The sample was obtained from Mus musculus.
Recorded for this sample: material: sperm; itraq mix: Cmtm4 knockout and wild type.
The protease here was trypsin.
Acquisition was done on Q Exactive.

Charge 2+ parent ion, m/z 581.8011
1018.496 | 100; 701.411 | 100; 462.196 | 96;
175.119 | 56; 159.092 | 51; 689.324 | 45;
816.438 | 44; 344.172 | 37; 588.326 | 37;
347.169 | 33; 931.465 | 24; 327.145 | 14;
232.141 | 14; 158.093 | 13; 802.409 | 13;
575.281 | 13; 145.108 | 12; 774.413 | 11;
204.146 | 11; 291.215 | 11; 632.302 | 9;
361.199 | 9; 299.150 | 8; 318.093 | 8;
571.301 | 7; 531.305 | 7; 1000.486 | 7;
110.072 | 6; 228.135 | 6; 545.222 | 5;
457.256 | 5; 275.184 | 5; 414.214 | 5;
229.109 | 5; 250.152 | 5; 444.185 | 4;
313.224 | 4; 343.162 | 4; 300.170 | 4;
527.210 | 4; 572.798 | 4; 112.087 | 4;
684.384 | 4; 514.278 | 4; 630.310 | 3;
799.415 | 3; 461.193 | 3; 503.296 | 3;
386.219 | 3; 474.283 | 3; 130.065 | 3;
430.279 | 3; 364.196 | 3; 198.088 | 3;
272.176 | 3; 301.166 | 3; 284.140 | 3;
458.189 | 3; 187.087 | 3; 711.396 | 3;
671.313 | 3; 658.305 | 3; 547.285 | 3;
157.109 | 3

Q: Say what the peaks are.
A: 175.12 is y1, 361.20 is y2, 474.28 is y3, 531.31 is y4, 588.33 is y5, 701.41 is y6, 816.44 is y7, 931.47 is y8, 232.14 is b1, 347.17 is b2, 462.20 is b3, 575.28 is b4, 632.30 is b5, 689.32 is b6, 802.41 is b7, 157.11 is y1-18, 158.09 is y1-17, 344.17 is y2-17, 457.26 is y3-17, 514.28 is y4-17, 571.30 is y5-17, 684.38 is y6-17, 799.42 is y7-17, 444.19 is b3-18, 671.31 is b6-18, 204.15 is a1, 547.29 is a4, 774.41 is a7, 572.80 is precursor-18^2, 228.14 is IGG internal, 272.18 is LW-28 internal, 300.17 is LW internal, 343.16 is DIGG internal, 414.21 is GGLW internal, 112.09 is immonium R-17, 159.09 is immonium W, 145.11 is tag ion

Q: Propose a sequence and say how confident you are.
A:
* (itraq4)-SN(deam)DIGGLWR, 99%

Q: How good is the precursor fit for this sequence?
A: The calculated m/z is 581.8023, so the error is -2.0 ppm.